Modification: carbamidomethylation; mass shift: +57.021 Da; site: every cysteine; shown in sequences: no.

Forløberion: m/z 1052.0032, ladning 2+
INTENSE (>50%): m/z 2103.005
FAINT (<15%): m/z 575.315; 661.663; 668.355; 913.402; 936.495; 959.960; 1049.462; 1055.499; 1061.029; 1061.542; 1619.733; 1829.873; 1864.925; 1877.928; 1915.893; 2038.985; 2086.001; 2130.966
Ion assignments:
575.32  y6
668.36  b7
1619.73  y17
1829.87  y19
2103.01  p
Candidate: VSSPLPSPSAM(ox)SDAANSQAAAK
ID confidence: tentative
Neutral mass: 2101.992 Da

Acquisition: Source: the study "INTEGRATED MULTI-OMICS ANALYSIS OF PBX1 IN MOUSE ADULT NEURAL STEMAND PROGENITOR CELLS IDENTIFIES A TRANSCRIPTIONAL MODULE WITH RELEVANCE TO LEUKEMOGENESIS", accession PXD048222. Organism(s): Mus musculus. Protein digestion was performed with trypsin. Instrument: timsTOF Pro 2. Fragment peaks have been charge-reduced to 1+ wherever their charge could be determined.